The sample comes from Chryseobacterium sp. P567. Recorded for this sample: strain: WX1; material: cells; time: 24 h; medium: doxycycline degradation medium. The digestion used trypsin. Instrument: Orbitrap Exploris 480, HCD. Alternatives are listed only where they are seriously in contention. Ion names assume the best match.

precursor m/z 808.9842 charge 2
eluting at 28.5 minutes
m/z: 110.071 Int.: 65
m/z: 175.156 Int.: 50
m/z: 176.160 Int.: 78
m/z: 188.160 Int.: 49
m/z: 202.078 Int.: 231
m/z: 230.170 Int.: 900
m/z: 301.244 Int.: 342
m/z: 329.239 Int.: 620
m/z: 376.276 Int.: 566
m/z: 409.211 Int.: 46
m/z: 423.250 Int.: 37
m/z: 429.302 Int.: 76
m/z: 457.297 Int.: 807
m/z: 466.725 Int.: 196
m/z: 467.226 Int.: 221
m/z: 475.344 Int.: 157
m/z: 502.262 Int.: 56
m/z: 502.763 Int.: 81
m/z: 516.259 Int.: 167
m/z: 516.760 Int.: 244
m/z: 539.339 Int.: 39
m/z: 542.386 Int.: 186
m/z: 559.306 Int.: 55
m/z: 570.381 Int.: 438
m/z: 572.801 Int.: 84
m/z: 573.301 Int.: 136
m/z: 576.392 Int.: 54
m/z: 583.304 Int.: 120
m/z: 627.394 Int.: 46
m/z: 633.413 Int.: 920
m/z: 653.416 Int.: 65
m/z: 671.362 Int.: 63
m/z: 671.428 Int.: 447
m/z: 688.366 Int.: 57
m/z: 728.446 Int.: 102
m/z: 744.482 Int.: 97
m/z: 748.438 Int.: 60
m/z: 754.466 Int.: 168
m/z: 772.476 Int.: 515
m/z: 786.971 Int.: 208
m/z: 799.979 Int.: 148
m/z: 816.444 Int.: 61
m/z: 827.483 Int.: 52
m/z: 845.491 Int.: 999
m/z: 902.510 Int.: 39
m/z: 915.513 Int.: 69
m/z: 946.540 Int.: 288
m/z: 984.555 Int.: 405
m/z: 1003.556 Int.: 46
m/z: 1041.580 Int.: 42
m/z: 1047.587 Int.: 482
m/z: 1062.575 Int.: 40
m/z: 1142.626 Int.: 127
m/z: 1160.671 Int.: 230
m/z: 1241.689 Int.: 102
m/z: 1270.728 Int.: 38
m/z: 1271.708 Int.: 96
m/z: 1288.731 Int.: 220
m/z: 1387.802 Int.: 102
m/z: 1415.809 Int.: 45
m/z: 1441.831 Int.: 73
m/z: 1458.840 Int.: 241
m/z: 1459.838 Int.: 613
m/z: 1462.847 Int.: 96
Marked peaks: y1 +K(+229.16) (376.276), y2 +V (475.344), y3 +T (576.392), y4 +G (633.413), y5 +D (748.438), y6 +P (845.491), y6 2+ (423.250), y7 +T (946.540), y8 +T (1047.587), y9 +I (1160.671), y10 +Q (1288.731), b1 +(+229.16)-V (329.239), b2 +Q (457.297), b3 +I (570.381), b4 +T (671.428), b5 +T (772.476), b7 +PD (984.555), b8 +G (1041.580), b9 +T (1142.626), b10 +V (1241.689), y6-H2O (827.483), y10-H2O (1270.728), y10-NH3 (1271.708), b4-H2O (653.416), b5-H2O (754.466), a1 (301.244), a2 (429.302), a3 (542.386), a5 (744.482), parent-H2O 2+ (799.979), cleaved tag (230.170)
Rank 1: (+229.16)-VQITTPDGTVK(+229.16)
P(correct): 0.99
Lower-ranked matches: none found
PTMs: a TMT 6/10/11-plex tag on the N-terminus and a TMT 6/10/11-plex tag on K11 | Elemental formula: C66[13C]8H127N15[15N]2O22 | Matched intensity: 72% | Order not fixed by the main ion series: none